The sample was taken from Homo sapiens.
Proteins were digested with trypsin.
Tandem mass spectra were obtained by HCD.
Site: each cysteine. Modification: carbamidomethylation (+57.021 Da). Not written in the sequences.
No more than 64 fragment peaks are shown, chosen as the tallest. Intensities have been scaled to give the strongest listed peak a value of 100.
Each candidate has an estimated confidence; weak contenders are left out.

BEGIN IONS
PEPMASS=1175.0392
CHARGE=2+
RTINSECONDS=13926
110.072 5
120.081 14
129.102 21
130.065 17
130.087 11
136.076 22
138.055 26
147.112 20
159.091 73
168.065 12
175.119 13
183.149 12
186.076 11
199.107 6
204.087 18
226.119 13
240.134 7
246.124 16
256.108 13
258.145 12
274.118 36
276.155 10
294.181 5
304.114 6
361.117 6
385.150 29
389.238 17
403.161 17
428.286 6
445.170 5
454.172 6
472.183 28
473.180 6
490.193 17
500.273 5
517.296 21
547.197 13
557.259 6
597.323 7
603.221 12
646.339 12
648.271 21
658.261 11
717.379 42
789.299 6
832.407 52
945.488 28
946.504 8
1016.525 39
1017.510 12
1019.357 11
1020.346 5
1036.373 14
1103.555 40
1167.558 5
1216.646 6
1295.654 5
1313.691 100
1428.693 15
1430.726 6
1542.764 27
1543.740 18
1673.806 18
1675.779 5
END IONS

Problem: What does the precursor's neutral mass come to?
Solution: Evaluating 2 × (m/z − 1.00728) gives 2348.064 Da.

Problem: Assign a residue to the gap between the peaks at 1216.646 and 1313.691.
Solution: The two peaks differ by 97.045; this matches proline (P), residue mass 97.053.

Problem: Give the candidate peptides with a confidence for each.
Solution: {"WSESWMNDPLSAIDAEQLEK": "99%"}

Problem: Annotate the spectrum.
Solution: 147.112 is y1+, 276.155 is y2+, 389.238 is y3+, 517.296 is y4+, 646.339 is y5+, 717.379 is y6+, 832.407 is y7+, 945.488 is y8+, 1016.525 is y9+, 1103.555 is y10+, 1216.646 is y11+, 1313.691 is y12+, 1542.764 is y14+, 1673.806 is y15+, 274.118 is b2+, 403.161 is b3+, 490.193 is b4+, 1036.373 is b8+, 129.102 is y1-H2O+, 130.087 is y1-NH3+, 258.145 is y2-H2O+, 500.273 is y4-NH3+, 256.108 is b2-H2O+, 385.150 is b3-H2O+, 472.183 is b4-H2O+, 658.261 is b5-H2O+, 789.299 is b6-H2O+, 1019.357 is b8-NH3+, 246.124 is a2+, 304.114 is int. SES, 361.117 is int. MND, 547.197 is int. WMND, 597.323 is int. PLSAID, 159.091 is W immonium

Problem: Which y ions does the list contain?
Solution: y1, y2, y3, y4, y5, y6, y7, y8, y9, y10, y11, y12, y14 and y15.

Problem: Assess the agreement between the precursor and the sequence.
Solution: m/z (calc) = 1175.0388; error = +0.3 ppm.

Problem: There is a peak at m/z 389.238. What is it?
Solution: At m/z 389.238: y3+, corresponding to the last 3 residues (LEK), charge 1+.

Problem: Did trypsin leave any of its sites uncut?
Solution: Zero.